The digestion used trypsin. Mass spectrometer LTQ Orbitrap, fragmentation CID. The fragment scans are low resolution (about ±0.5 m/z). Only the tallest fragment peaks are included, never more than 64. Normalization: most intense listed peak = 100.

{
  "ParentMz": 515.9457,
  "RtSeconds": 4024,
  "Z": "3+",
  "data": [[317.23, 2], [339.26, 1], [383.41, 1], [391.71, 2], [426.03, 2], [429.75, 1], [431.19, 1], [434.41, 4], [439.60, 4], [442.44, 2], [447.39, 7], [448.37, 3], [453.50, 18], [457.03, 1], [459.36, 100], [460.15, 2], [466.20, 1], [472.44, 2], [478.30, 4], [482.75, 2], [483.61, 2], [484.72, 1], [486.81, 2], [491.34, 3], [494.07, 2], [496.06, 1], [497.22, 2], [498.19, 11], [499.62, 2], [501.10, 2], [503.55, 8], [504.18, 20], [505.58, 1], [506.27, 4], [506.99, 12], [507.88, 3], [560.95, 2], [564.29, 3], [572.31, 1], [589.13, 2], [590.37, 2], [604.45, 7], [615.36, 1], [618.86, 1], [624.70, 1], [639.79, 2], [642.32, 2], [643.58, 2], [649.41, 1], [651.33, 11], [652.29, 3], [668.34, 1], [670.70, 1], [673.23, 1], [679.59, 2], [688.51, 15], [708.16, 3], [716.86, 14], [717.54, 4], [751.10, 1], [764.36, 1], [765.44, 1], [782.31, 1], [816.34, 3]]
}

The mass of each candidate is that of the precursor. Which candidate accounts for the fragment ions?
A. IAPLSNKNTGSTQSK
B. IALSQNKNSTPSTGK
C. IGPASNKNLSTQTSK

Option C.

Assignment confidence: 99%
Peaks accounted for: 453.50 y13-H2O+++, 459.36 y13+++, 504.18 y9++, 564.29 y5, 604.45 y11++, 639.79 y12++, 651.33 y6, 652.29 y6 isotope, 688.51 y13++, 716.86 y14++